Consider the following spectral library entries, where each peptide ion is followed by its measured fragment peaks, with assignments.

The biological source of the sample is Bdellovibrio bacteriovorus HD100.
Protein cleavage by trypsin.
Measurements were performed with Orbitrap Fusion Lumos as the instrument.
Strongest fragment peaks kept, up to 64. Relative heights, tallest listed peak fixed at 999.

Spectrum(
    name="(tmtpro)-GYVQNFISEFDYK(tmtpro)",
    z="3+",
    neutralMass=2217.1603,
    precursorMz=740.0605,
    peaks=[(120.080,575,"Imm-F"),(217.081,152,"internal-SE"),(226.082,65),(226.821,256),(228.133,40,"internal-VQ"),(230.170,39),(233.164,40),(234.123,134,"internal-NF-CO"),(243.108,171,"internal-QN"),(262.117,52,"internal-NF"),(263.102,44,"internal-FD"),(305.214,76,"tag ion"),(312.154,39),(312.687,183),(321.201,53),(330.182,64),(362.235,95,"b1"),(376.716,232),(388.288,43),(425.223,39),(433.737,341),(441.214,30),(451.319,713,"y1"),(479.177,28,"internal-SEFD"),(484.762,37),(497.303,85,"a2"),(507.271,353),(524.295,37),(525.298,878,"b2"),(541.304,34),(596.372,111,"a3"),(607.827,18),(613.379,28),(614.382,726,"y2"),(623.369,35),(624.366,999,"b3"),(641.395,45),(659.438,26),(711.398,27,"y3-H2O"),(724.430,57,"a4"),(729.409,539,"y3"),(751.429,28),(752.424,793,"b4"),(777.416,36),(838.470,85,"a5"),(849.442,51,"b5-NH3"),(858.465,22,"y4-H2O"),(866.466,965,"b5"),(876.476,312,"y4"),(969.537,15),(985.540,112,"a6"),(987.512,40,"y5-H2O"),(996.510,11,"b6-NH3"),(1005.518,89,"y5"),(1013.535,350,"b6"),(1074.538,22,"y6-H2O"),(1075.541,29),(1092.550,275,"y6"),(1110.590,13),(1126.619,50,"b7"),(1205.636,53,"y7"),(1213.645,15,"b8"),(1342.702,14,"b9"),(1748.247,12)]
)
Probability correct: 99%

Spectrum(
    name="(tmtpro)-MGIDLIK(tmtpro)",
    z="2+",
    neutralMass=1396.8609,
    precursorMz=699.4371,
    peaks=[(221.084,110),(225.043,179),(226.822,657),(230.170,229),(233.180,78),(239.094,208),(276.166,101),(295.103,82),(299.061,115),(305.213,231,"tag ion"),(308.905,37),(323.226,59),(345.224,50),(388.287,82),(389.709,41),(405.288,38),(408.262,150,"a1"),(418.298,51),(436.255,345,"b1"),(451.319,754,"y1"),(493.278,133,"b2"),(508.341,104),(536.326,82),(564.403,287,"y2"),(578.366,70,"a3"),(606.359,210,"b3"),(623.368,52),(624.373,54),(668.211,36),(677.487,361,"y3"),(694.386,39),(721.387,774,"b4"),(721.467,42),(745.193,60),(745.274,66),(792.511,219,"y4"),(799.501,43),(806.479,87,"a5"),(807.503,49),(834.468,486,"b5"),(905.603,54,"y5"),(919.567,64),(938.975,42),(947.552,412,"b6"),(962.618,286,"y6"),(987.497,44),(1093.665,109),(1168.711,81),(1223.760,43),(1224.742,55),(1236.736,612),(1241.748,713),(1242.750,999),(1256.242,42)]
)
Probability correct: 99%